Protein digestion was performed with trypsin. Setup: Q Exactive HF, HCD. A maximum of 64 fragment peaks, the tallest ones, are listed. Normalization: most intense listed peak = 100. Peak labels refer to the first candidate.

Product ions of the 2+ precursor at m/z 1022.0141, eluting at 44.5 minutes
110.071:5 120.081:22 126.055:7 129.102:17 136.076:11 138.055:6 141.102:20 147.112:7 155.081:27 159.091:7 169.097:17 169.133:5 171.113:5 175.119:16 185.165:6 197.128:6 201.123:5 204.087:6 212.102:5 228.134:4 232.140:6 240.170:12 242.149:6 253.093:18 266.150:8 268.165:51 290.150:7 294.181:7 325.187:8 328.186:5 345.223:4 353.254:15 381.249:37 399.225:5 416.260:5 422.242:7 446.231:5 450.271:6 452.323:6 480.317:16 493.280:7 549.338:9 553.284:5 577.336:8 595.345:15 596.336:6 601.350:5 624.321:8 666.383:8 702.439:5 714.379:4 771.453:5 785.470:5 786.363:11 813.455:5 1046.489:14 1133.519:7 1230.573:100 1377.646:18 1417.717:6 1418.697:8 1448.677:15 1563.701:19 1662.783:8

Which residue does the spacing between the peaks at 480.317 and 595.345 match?
Difference 115.028, in line with aspartate (D) (residue mass 115.027).

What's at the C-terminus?
It is arginine (R).

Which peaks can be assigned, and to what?
120.08,F immonium
136.08,Y immonium
155.08,b2
171.11,GI internal
175.12,y1
212.10,PN internal
240.17,a3
268.17,b3
328.19,LVD internal
353.25,a4
381.25,b4
399.23,LVDA internal
446.23,y4
452.32,a5
480.32,b5
577.34,b6-H2O
595.35,b6
666.38,b7
813.46,b8
1046.49,y9
1133.52,y10
1230.57,y11
1377.65,y12
1448.68,y13
1563.70,y14
1662.78,y15

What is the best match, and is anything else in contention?
PGILVDAFPSPYPNEEAAR
Posterior probability: 0.99
Could also be: n/a

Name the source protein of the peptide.
EF-hand domain-containing protein (PCOR1329_LOCUS49542, A0ABN9ULA0, Prorocentrum cordatum), residues 108 to 126 (shared; other genes: 1).

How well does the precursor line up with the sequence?
From the calculated m/z, 1022.0127, an error of +1.3 ppm follows.

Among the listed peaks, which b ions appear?
b2, b3, b4, b5, b6, b7 and b8.